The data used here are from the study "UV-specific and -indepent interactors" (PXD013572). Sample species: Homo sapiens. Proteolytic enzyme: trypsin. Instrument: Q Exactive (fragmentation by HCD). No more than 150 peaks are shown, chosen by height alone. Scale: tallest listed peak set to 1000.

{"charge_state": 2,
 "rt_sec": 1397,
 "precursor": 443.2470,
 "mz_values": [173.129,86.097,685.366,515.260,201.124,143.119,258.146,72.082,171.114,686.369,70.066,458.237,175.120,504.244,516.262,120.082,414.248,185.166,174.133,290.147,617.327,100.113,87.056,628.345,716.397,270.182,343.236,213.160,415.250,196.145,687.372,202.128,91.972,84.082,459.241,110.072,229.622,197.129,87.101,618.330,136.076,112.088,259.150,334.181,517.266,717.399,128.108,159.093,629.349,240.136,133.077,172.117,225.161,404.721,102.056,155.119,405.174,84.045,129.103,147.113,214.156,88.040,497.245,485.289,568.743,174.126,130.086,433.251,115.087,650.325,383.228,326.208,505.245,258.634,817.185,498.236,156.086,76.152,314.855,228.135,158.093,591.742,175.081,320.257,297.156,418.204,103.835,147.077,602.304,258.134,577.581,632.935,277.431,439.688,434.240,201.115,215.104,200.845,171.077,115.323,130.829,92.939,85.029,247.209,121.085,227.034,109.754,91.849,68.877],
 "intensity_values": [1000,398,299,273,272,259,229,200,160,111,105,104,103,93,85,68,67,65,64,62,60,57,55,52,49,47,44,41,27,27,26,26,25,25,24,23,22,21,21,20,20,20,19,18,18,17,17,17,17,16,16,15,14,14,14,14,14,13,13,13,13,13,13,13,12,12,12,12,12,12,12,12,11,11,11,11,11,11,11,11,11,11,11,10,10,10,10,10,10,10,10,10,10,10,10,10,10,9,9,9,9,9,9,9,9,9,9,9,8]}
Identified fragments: 175.120: y1, 458.237: y4, 229.622: y4 2+, 515.260: y5, 258.134: y5 2+, 628.345: y6, 685.366: y7, 201.124: b2, 258.146: b3, 158.093: y1-NH3, 497.245: y5-H2O, 498.236: y5-NH3, 334.181: y7-H2O 2+, 240.136: b3-H2O, 173.129: a2, 434.240: precursor-H2O 2+, 143.119: internal LG-CO, 171.114: internal LG, 228.135: internal GLG, 70.066: immonium P, 84.045: immonium E-H2O, 86.097: immonium L/I, 102.056: immonium E, 112.088: immonium R-NH3, 87.101: immonium L/I isotope, 172.117: internal LG isotope, 174.133: a2 isotope, 202.128: b2 isotope, 259.150: b3 isotope, 459.241: y4 isotope, 516.262: y5 isotope, 517.266: y5 2nd isotope, 629.349: y6 isotope, 686.369: y7 isotope, 687.372: y7 2nd isotope
Proposed peptide: SLGLGPGER - confident
Monoisotopic mass: 884.4716 Da
Backbone bonds with an ion: 5 of 8
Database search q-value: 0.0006
From protein: S1 RNA-binding domain-containing protein 1 (SRBD1, Q8N5C6)
Protein positions: 964-972
Taxon: Homo sapiens
Neutral mass: 884.479 Da
Order not fixed by the main ion series: S1-L2, P6-E8